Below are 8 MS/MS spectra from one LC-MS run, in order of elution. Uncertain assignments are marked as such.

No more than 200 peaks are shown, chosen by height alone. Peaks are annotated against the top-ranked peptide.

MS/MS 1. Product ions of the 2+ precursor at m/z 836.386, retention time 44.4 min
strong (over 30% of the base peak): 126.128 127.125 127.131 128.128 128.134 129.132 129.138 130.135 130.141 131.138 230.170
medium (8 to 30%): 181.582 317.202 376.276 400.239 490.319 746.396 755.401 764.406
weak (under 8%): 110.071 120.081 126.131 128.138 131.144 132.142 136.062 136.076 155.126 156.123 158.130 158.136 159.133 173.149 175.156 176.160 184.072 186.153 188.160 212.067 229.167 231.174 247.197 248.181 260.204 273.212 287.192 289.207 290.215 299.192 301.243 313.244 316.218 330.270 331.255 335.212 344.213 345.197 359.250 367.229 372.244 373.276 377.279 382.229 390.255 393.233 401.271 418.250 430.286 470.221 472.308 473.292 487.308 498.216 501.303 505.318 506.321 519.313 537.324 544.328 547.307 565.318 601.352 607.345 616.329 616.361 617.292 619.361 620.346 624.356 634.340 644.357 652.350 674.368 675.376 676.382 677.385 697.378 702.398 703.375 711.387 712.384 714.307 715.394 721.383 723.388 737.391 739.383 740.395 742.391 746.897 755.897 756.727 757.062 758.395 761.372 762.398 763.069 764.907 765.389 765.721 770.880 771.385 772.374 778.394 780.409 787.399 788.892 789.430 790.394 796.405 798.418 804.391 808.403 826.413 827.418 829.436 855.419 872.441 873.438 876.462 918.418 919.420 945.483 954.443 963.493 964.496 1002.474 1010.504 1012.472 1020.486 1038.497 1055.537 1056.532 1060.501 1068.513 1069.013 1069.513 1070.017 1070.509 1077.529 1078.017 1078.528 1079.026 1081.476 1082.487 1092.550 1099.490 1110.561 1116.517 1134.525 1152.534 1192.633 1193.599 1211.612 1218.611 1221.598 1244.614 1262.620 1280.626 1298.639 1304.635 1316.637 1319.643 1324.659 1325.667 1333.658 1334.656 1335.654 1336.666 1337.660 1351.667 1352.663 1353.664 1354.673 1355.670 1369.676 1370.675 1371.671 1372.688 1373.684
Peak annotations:
376.276: y1 +K[TMT6plex]
490.319: y2 +N
619.361: y3 +E
317.202: b1 +[TMT6plex]-S
418.250: b2 +T
565.318: b3 +F
652.350: b4 +S
739.383: b5 +S
359.250: y1-NH3
472.308: y2-H2O
473.292: y2-NH3
601.352: y3-H2O
702.398: y4-CH4SO
400.239: b2-H2O
547.307: b3-H2O
634.340: b4-H2O
808.403: b6-H3PO4
289.207: a1
390.255: a2
537.324: a3
624.356: a4
711.387: a5
787.399: precursor-H3PO4++
804.391: precursor-CH4SO++
120.081: F immonium
230.170: tag ion
126.128: reporter ion
126.131: reporter ion
127.125: reporter ion
127.131: reporter ion
128.128: reporter ion
128.134: reporter ion
128.138: reporter ion
129.132: reporter ion
129.138: reporter ion
130.135: reporter ion
130.141: reporter ion
131.138: reporter ion
131.144: reporter ion
132.142: reporter ion 13C
231.174: tag ion 13C
377.279: y1 13C
Ranking:
1. [TMT6plex]-STFSSS[Phospho]M[Oxidation]ENK[TMT6plex] (0.85)
2. [TMT6plex]-STFSS[Phospho]SM[Oxidation]ENK[TMT6plex] (0.15)
The site of the modification is ambiguous.

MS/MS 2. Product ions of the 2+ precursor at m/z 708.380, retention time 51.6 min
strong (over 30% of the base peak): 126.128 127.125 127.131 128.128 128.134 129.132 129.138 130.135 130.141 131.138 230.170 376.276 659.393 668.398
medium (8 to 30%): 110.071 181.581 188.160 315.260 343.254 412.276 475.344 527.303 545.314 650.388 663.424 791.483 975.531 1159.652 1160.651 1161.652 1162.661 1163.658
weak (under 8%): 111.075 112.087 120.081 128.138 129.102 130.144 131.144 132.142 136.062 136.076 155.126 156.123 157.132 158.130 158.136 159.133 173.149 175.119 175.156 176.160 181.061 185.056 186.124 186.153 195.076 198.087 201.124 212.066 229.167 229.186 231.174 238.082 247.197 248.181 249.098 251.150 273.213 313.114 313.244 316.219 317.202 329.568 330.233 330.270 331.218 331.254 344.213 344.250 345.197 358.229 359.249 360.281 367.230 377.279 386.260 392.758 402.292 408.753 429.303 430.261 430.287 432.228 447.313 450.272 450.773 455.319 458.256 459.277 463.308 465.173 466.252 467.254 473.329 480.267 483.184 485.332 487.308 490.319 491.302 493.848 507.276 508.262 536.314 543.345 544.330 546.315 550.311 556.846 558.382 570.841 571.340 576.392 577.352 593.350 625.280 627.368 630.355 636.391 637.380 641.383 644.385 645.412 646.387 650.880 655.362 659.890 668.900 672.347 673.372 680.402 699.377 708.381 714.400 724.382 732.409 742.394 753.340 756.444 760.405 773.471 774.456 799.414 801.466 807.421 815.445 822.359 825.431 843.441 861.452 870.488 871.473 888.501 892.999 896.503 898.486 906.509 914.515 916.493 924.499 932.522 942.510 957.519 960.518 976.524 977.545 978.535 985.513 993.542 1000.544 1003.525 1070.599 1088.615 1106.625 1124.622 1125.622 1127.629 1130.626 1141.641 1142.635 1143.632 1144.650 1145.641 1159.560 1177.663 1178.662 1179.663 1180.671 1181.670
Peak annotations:
376.276: y1 +K[TMT6plex]
475.344: y2 +V
576.392: y3 +T
663.424: y4 +S
791.483: y5 +Q
906.509: y6 +D
343.254: b1 +[TMT6plex]-I
625.280: b3 +S[Phospho]D
753.340: b4 +Q
359.249: y1-NH3
558.382: y3-H2O
645.412: y4-H2O
773.471: y5-H2O
774.456: y5-NH3
888.501: y6-H2O
975.531: y7-H3PO4
412.276: b2-H3PO4
527.303: b3-H3PO4
655.362: b4-H3PO4
742.394: b5-H3PO4
822.359: b5-H2O
843.441: b6-H3PO4
942.510: b7-H3PO4
315.260: a1
659.393: precursor-H3PO4++
699.377: precursor-H2O++
708.381: precursor++
230.170: tag ion
126.128: reporter ion
127.125: reporter ion
127.131: reporter ion
128.128: reporter ion
128.134: reporter ion
128.138: reporter ion
129.132: reporter ion
129.138: reporter ion
130.135: reporter ion
130.141: reporter ion
130.144: reporter ion
131.138: reporter ion
131.144: reporter ion
132.142: reporter ion 13C
231.174: tag ion 13C
377.279: y1 13C
659.890: precursor-H3PO4++ 13C
Ranking:
1. [TMT6plex]-IS[Phospho]DQSTVK[TMT6plex] (0.99)

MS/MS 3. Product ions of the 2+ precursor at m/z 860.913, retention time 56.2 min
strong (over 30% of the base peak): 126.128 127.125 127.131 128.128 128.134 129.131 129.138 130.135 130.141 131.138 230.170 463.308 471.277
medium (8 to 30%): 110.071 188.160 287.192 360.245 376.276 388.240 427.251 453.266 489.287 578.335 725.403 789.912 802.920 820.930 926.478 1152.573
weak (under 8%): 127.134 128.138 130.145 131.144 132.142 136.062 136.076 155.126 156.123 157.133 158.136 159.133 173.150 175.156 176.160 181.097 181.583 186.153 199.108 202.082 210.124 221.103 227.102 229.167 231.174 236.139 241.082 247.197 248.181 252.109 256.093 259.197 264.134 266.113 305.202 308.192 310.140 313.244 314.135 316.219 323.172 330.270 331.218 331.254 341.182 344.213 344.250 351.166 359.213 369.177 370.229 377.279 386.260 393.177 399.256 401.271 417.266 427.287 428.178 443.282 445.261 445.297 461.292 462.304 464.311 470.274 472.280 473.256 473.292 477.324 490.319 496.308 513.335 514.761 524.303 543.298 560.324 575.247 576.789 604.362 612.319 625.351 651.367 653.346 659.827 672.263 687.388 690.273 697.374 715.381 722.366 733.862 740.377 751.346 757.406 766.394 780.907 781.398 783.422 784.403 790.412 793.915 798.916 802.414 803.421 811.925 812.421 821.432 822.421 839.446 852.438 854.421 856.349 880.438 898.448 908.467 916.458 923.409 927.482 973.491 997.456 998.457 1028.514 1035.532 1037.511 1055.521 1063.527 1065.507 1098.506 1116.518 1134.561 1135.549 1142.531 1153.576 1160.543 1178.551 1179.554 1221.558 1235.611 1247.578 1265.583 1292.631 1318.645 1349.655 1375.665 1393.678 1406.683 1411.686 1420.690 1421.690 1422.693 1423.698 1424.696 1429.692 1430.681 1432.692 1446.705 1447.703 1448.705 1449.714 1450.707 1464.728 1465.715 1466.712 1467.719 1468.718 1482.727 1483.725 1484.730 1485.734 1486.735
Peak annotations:
376.276: y1 +K[TMT6plex]
463.308: y2 +S
578.335: y3 +D
725.403: y4 +F
839.446: y5 +N
926.478: y6 +S
1055.521: y7 +E
1152.573: y8 +P
576.789: y8++
287.192: b1 +[TMT6plex]-G
388.240: b2 +T
445.297: y2-H2O
560.324: y3-H2O
822.421: y5-NH3
908.467: y6-H2O
1037.511: y7-H2O
1134.561: y8-H2O
1135.549: y8-NH3
1235.611: y9-H3PO4
370.229: b2-H2O
471.277: b3-H3PO4
697.374: b5-H3PO4
784.403: b6-H3PO4
898.448: b7-H3PO4
1160.543: b9-H3PO4
1247.578: b10-H3PO4
259.197: a1
360.245: a2
811.925: precursor-H3PO4++
199.108: internal-PE-CO
202.082: internal-SN
227.102: internal-PE
314.135: internal-PES
428.178: internal-PESN
575.247: internal-PESNF
690.273: internal-PESNFD
230.170: tag ion
126.128: reporter ion
127.125: reporter ion
127.131: reporter ion
127.134: reporter ion
128.128: reporter ion
128.134: reporter ion
128.138: reporter ion
129.131: reporter ion
129.138: reporter ion
130.135: reporter ion
130.141: reporter ion
130.145: reporter ion
131.138: reporter ion
131.144: reporter ion
132.142: reporter ion 13C
231.174: tag ion 13C
377.279: y1 13C
464.311: y2 13C
472.280: b3-H3PO4 13C
812.421: precursor-H3PO4++ 13C
927.482: y6 13C
1153.576: y8 13C
Ranking:
1. [TMT6plex]-GTT[Phospho]PESNFDSK[TMT6plex] (0.95)

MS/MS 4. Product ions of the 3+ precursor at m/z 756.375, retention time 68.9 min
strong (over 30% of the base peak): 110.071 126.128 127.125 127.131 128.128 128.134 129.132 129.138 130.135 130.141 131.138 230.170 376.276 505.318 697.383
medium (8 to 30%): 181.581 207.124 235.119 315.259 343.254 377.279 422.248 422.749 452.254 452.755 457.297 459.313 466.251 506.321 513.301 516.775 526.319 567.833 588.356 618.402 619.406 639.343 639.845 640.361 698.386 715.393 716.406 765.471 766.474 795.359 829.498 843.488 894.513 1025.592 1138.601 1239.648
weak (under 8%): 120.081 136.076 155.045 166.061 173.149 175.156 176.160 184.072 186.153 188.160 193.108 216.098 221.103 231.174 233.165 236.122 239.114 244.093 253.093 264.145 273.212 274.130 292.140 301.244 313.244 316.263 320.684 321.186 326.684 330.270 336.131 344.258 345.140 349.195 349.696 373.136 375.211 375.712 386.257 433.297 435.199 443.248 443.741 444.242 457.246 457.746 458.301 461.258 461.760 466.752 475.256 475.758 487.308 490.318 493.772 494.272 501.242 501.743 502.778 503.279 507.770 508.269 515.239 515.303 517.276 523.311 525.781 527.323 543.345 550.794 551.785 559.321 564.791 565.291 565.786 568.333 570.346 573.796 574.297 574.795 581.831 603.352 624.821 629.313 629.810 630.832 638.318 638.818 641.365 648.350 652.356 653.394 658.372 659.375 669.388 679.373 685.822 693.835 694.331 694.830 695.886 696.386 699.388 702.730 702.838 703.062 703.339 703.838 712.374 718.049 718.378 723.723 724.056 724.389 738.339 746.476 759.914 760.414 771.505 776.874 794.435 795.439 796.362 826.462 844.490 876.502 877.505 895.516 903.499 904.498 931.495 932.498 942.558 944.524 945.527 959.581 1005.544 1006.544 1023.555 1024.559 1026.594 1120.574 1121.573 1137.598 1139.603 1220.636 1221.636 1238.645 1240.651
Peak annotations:
376.276: y1 +K[TMT6plex]
505.318: y2 +E
618.402: y3 +I
765.471: y4 +F
894.513: y5 +E
1023.555: y6 +E
1137.598: y7 +N
1238.645: y8 +T
343.254: b1 +[TMT6plex]-I
457.297: b2 +N
738.339: b4 +S[Phospho]N
795.359: b5 +G
515.239: b7++ +PH
487.308: y2-H2O
876.502: y5-H2O
1005.544: y6-H2O
1120.574: y7-NH3
1220.636: y8-H2O
526.319: b3-H3PO4
640.361: b4-H3PO4
697.383: b5-H3PO4
794.435: b6-H3PO4
931.495: b7-H3PO4
466.251: b7-H3PO4++
516.775: b8-H3PO4++
573.796: b9-H3PO4++
638.318: b10-H3PO4++
702.838: b11-H3PO4++
315.259: a1
723.723: precursor-H3PO4+++
207.124: internal-PH-CO
216.098: internal-TN
221.103: internal-HT-H2O
235.119: internal-PH
239.114: internal-HT
244.093: internal-NE
292.140: internal-GPH
345.140: internal-TNE
373.136: internal-NEE
110.071: H immonium
120.081: F immonium
230.170: tag ion
126.128: reporter ion
127.125: reporter ion
127.131: reporter ion
128.128: reporter ion
128.134: reporter ion
129.132: reporter ion
129.138: reporter ion
130.135: reporter ion
130.141: reporter ion
131.138: reporter ion
231.174: tag ion 13C
236.122: internal-PH 13C
316.263: a1 13C
344.258: b1 13C
377.279: y1 13C
458.301: b2 13C
466.752: b7-H3PO4++ 13C
506.321: y2 13C
517.276: b8-H3PO4++ 13C
527.323: b3-H3PO4 13C
574.297: b9-H3PO4++ 13C
574.795: b9-H3PO4++ 13C2
619.406: y3 13C
638.818: b10-H3PO4++ 13C
641.365: b4-H3PO4 13C
698.386: b5-H3PO4 13C
699.388: b5-H3PO4 13C2
703.339: b11-H3PO4++ 13C
703.838: b11-H3PO4++ 13C2
724.056: precursor-H3PO4+++ 13C
724.389: precursor-H3PO4+++ 13C2
766.474: y4 13C
795.439: b6-H3PO4 13C
796.362: b5 13C
877.505: y5-H2O 13C
895.516: y5 13C
932.498: b7-H3PO4 13C
1006.544: y6-H2O 13C
1024.559: y6 13C
1121.573: y7-NH3 13C
1138.601: y7 13C
1139.603: y7 13C2
1221.636: y8-H2O 13C
1239.648: y8 13C
1240.651: y8 13C2
Ranking:
1. [TMT6plex]-INS[Phospho]NGPHTNEEFIEK[TMT6plex] (0.99)

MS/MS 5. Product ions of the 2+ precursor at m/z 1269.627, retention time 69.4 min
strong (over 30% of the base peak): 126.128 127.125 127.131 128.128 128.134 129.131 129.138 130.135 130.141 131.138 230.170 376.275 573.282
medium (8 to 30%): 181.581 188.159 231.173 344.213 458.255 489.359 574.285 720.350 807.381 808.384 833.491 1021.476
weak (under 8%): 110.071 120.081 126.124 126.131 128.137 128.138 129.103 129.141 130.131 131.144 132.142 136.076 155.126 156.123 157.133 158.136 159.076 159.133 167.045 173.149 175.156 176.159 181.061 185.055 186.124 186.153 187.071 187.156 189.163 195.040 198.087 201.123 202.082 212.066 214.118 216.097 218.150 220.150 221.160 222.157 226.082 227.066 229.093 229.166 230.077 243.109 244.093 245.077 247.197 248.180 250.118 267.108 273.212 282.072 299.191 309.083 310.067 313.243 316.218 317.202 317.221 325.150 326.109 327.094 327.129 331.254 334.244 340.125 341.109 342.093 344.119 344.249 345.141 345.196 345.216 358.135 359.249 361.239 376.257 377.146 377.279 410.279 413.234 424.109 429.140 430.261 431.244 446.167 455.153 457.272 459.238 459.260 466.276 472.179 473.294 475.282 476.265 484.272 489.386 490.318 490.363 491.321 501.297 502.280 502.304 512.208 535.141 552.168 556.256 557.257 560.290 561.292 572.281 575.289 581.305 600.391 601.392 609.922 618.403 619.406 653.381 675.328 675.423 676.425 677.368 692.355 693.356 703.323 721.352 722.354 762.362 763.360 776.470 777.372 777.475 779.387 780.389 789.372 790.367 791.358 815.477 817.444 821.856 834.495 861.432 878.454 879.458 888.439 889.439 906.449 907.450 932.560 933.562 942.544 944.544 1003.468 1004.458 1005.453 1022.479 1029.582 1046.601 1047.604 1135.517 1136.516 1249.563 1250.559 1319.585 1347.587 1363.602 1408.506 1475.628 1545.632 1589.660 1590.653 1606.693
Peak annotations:
376.275: y1 +K[TMT6plex]
489.359: y2 +I
618.403: y3 +E
675.423: y4 +G
776.470: y5 +T
833.491: y6 +G
932.560: y7 +V
1046.601: y8 +N
344.213: b1 +[TMT6plex]-N
458.255: b2 +N
573.282: b3 +D
720.350: b4 +F
807.381: b5 +S
906.449: b6 +V
1021.476: b7 +D
1135.517: b8 +N
1249.563: b9 +N
1363.602: b10 +N
1606.693: b12 +EN
359.249: y1-NH3
600.391: y3-H2O
815.477: y6-H2O
1029.582: y8-NH3
556.256: b3-NH3
703.323: b4-NH3
789.372: b5-H2O
888.439: b6-H2O
1003.468: b7-H2O
1004.458: b7-NH3
1475.628: b11-NH3
1589.660: b12-NH3
316.218: a1
430.261: a2
692.355: a4
779.387: a5
878.454: a6
159.076: internal-GT
186.124: internal-NV-CO
187.071: internal-GE
198.087: internal-GTG-H2O
202.082: internal-ND-CO
214.118: internal-NV
216.097: internal-GTG
226.082: internal-NE-H2O
229.093: internal-NN
230.077: internal-ND
244.093: internal-NE
340.125: internal-NNE-H2O
344.119: internal-DNN
345.141: internal-GTGE
358.135: internal-NNE
377.146: internal-NDF
472.179: internal-NNNE
120.081: F immonium
230.170: tag ion
126.124: reporter ion
126.128: reporter ion
126.131: reporter ion
127.125: reporter ion
127.131: reporter ion
128.128: reporter ion
128.134: reporter ion
128.137: reporter ion
128.138: reporter ion
129.131: reporter ion
129.138: reporter ion
129.141: reporter ion
130.131: reporter ion
130.135: reporter ion
130.141: reporter ion
131.138: reporter ion
131.144: reporter ion
132.142: reporter ion 13C
231.173: tag ion 13C
317.221: a1 13C
377.279: y1 13C
459.260: b2 13C
490.363: y2 13C
557.257: b3-NH3 13C
574.285: b3 13C
575.289: b3 13C2
601.392: y3-H2O 13C
619.406: y3 13C
676.425: y4 13C
693.356: a4 13C
721.352: b4 13C
722.354: b4 13C2
777.475: y5 13C
780.389: a5 13C
808.384: b5 13C
834.495: y6 13C
879.458: a6 13C
889.439: b6-H2O 13C
907.450: b6 13C
933.562: y7 13C
1005.453: b7-NH3 13C
1022.479: b7 13C
1047.604: y8 13C
1136.516: b8 13C
1250.559: b9 13C
1590.653: b12-NH3 13C
Ranking:
1. [TMT6plex]-NNDFSVDNNNENVGTGEIK[TMT6plex] (0.99)

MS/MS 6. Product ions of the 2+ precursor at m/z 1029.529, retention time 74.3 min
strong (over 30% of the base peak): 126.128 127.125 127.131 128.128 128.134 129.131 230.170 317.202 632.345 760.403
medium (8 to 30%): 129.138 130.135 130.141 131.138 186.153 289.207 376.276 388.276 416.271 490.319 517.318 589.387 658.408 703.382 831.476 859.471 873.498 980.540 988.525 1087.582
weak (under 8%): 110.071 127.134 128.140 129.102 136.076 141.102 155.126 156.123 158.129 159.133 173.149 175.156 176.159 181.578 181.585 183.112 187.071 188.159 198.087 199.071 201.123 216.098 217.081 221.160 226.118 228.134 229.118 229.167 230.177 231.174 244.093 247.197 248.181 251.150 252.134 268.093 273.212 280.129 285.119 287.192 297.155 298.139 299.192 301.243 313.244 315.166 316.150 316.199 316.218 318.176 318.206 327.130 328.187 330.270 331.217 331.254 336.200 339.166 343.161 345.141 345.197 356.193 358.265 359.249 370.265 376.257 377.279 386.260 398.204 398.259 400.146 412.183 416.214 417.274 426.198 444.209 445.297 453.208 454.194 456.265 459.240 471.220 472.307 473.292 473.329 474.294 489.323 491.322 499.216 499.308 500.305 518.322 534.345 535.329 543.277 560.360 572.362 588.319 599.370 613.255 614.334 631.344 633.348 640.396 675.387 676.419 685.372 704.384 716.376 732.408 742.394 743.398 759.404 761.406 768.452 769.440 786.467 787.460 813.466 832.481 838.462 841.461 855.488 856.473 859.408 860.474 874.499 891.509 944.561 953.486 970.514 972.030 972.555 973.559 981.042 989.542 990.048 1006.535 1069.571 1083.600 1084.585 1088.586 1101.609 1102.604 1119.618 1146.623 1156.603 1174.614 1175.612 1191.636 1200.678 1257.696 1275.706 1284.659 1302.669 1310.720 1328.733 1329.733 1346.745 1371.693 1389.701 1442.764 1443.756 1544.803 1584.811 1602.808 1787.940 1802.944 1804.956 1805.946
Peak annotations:
376.276: y1 +K[TMT6plex]
490.319: y2 +N
589.387: y3 +V
317.202: b1 +[TMT6plex]-S
416.271: b2 +V
517.318: b3 +T
632.345: b4 +D
703.382: b5 +A
760.403: b6 +G
859.471: b7 +V
972.555: b8 +I
1087.582: b9 +D
1174.614: b10 +S
1302.669: b11 +Q
358.265: y1-H2O
359.249: y1-NH3
472.307: y2-H2O
473.292: y2-NH3
572.362: y3-NH3
658.408: y4-H3PO4
786.467: y5-H3PO4
873.498: y6-H3PO4
988.525: y7-H3PO4
1101.609: y8-H3PO4
1200.678: y9-H3PO4
1257.696: y10-H3PO4
1328.733: y11-H3PO4
1443.756: y12-H3PO4
1544.803: y13-H3PO4
398.259: b2-H2O
499.308: b3-H2O
614.334: b4-H2O
685.372: b5-H2O
742.394: b6-H2O
841.461: b7-H2O
1069.571: b9-H2O
1156.603: b10-H2O
1284.659: b11-H2O
1371.693: b12-H3PO4
1584.811: b14-H3PO4
289.207: a1
388.276: a2
489.323: a3
675.387: a5
732.408: a6
831.476: a7
944.561: a8
1146.623: a10
980.540: precursor-H3PO4++
183.112: internal-VT-H2O
187.071: internal-DA
198.087: internal-SQ-H2O
199.071: internal-TD-H2O
201.123: internal-VT
216.098: internal-SQ
217.081: internal-TD
228.134: internal-AGV
229.118: internal-ID
244.093: internal-DAG
298.139: internal-VTD-H2O
316.150: internal-VTD
328.187: internal-VID
343.161: internal-DAGV
345.141: internal-TDAG
444.209: internal-IDSQ
230.170: tag ion
126.128: reporter ion
127.125: reporter ion
127.131: reporter ion
127.134: reporter ion
128.128: reporter ion
128.134: reporter ion
128.140: reporter ion
129.131: reporter ion
129.138: reporter ion
130.135: reporter ion
130.141: reporter ion
131.138: reporter ion
231.174: tag ion 13C
318.206: b1 13C
377.279: y1 13C
417.274: b2 13C
474.294: y2-NH3 13C
491.322: y2 13C
518.322: b3 13C
633.348: b4 13C
704.384: b5 13C
743.398: b6-H2O 13C
761.406: b6 13C
832.481: a7 13C
860.474: b7 13C
874.499: y6-H3PO4 13C
973.559: b8 13C
981.042: precursor-H3PO4++ 13C
1088.586: b9 13C
1102.604: y8-H3PO4 13C
1175.612: b10 13C
1329.733: y11-H3PO4 13C
Ranking:
1. [TMT6plex]-SVTDAGVIDSQS[Phospho]VNK[TMT6plex] (0.98)

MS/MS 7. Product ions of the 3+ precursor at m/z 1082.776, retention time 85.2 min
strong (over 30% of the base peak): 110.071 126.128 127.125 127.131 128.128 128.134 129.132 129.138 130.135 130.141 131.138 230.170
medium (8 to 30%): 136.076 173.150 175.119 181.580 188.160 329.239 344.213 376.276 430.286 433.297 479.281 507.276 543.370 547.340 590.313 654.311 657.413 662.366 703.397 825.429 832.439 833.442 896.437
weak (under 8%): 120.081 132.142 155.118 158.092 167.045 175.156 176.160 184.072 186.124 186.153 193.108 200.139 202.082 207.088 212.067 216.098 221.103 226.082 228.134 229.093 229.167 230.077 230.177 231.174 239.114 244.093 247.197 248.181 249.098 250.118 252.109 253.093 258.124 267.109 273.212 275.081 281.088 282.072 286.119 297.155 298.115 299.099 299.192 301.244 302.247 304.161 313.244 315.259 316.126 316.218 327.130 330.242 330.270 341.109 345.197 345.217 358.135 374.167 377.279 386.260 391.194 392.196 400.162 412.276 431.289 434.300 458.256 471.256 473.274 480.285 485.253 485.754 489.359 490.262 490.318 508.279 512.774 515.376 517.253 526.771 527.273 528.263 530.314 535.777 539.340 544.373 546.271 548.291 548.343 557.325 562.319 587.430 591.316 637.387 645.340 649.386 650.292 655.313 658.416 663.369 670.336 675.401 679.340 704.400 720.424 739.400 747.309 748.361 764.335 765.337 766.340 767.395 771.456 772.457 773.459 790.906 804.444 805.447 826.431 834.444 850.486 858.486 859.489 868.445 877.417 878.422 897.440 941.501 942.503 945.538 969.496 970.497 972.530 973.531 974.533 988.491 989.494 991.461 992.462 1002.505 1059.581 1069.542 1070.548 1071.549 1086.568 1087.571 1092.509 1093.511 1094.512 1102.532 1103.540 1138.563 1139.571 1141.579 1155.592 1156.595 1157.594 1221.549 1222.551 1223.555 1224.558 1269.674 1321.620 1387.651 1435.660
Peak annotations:
376.276: y1 +K[TMT6plex]
433.297: y2 +G
547.340: y3 +N
662.366: y4 +D
825.429: y5 +Y
988.491: y6 +Y
1102.532: y7 +N
344.213: b1 +[TMT6plex]-N
507.276: b2 +Y
654.311: b3 +M[Oxidation]
767.395: b4 +I
896.437: b5 +E
517.253: b6++ +H
530.314: y3-NH3
645.340: y4-NH3
590.313: b3-CH4SO
703.397: b4-CH4SO
832.439: b5-CH4SO
969.496: b6-CH4SO
1070.548: b7-CH4SO
1141.579: b8-CH4SO
316.218: a1
479.281: a2
739.400: a4
868.445: a5
110.071: H immonium
120.081: F immonium
136.076: Y immonium
230.170: tag ion
126.128: reporter ion
127.125: reporter ion
127.131: reporter ion
128.128: reporter ion
128.134: reporter ion
129.132: reporter ion
129.138: reporter ion
130.135: reporter ion
130.141: reporter ion
131.138: reporter ion
132.142: reporter ion 13C
231.174: tag ion 13C
345.217: b1 13C
377.279: y1 13C
434.300: y2 13C
480.285: a2 13C
508.279: b2 13C
548.343: y3 13C
591.316: b3-CH4SO 13C
655.313: b3 13C
663.369: y4 13C
704.400: b4-CH4SO 13C
826.431: y5 13C
833.442: b5-CH4SO 13C
834.444: b5-CH4SO 13C2
897.440: b5 13C
970.497: b6-CH4SO 13C
989.494: y6 13C
1071.549: b7-CH4SO 13C
1103.540: y7 13C
Ranking:
1. [TMT6plex]-NYM[Oxidation]IEHTANDDNS[Phospho]S[Phospho]FNYYDNGK[TMT6plex] (0.35)
2. [TMT6plex]-NYM[Oxidation]IEHT[Phospho]ANDDNS[Phospho]SFNYYDNGK[TMT6plex] (0.30)
3. [TMT6plex]-NYM[Oxidation]IEHT[Phospho]ANDDNSS[Phospho]FNYYDNGK[TMT6plex] (0.30)
The site of the modification is ambiguous.

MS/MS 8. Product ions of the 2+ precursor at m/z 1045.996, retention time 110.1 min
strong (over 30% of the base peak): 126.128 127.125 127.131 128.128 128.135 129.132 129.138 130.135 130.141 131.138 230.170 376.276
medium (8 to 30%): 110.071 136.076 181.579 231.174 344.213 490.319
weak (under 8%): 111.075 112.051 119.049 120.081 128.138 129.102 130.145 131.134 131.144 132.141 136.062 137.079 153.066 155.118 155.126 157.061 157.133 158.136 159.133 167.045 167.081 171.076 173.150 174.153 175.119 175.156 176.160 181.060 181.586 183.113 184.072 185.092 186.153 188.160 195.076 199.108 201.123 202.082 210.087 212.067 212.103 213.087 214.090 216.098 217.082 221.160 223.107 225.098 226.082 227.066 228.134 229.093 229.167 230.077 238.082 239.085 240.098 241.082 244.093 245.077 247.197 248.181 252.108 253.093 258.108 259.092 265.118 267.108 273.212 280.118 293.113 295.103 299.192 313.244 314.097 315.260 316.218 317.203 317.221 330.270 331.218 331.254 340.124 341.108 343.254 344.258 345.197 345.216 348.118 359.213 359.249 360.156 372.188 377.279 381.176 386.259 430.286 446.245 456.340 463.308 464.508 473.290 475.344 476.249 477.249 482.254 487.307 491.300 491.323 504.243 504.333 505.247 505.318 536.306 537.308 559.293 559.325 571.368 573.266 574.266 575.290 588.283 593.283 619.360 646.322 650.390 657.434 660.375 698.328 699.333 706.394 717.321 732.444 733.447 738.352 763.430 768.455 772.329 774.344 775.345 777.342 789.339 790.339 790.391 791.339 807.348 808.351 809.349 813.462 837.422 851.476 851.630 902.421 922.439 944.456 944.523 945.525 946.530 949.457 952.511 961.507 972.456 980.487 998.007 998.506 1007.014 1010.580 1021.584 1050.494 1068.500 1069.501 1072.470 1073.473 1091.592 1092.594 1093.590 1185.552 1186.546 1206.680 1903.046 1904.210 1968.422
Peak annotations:
376.276: y1 +K[TMT6plex]
490.319: y2 +N
619.360: y3 +E
732.444: y4 +I
944.523: y6 +PD
1091.592: y7 +F
344.213: b1 +[TMT6plex]-N
504.243: b2 +C[Carbamidomethyl]
359.249: y1-NH3
473.290: y2-NH3
573.266: b3-H3PO4
789.339: b5-H3PO4
902.421: b6-H3PO4
316.218: a1
476.249: a2
360.156: internal-FPD
120.081: F immonium
230.170: tag ion
126.128: reporter ion
127.125: reporter ion
127.131: reporter ion
128.128: reporter ion
128.135: reporter ion
128.138: reporter ion
129.132: reporter ion
129.138: reporter ion
130.135: reporter ion
130.141: reporter ion
130.145: reporter ion
131.134: reporter ion
131.138: reporter ion
131.144: reporter ion
132.141: reporter ion 13C
231.174: tag ion 13C
317.221: a1 13C
345.216: b1 13C
377.279: y1 13C
477.249: a2 13C
491.323: y2 13C
733.447: y4 13C
790.339: b5-H3PO4 13C
791.339: b5-H3PO4 13C2
945.525: y6 13C
946.530: y6 13C2
1092.594: y7 13C
1093.590: y7 13C2
Ranking:
1. [TMT6plex]-NC[Carbamidomethyl]S[Phospho]TDIFPDIENK[TMT6plex] (0.65)
2. [TMT6plex]-NC[Carbamidomethyl]ST[Phospho]DIFPDIENK[TMT6plex] (0.35)
The site of the modification is ambiguous.

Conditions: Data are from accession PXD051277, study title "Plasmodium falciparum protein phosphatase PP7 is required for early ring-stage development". The specimen is from Plasmodium falciparum 3D7. Recorded for this sample: strain: 3D7 DiCre PP7-HA:loxP; material: schizonts (saponin-lysed parasite pellet); medium: RPMI 1640 with Albumax II in human erythrocytes; extract: SMOAC phosphopeptide enrichment, basic reversed-phase fractionation; tmt channels: vehicle (DMSO) vs rapamycin-induced PP7 disruption, 5 each; fraction: fraction 4. enzyme=trypsin. Instrument and fragmentation method: Orbitrap Eclipse, HCD.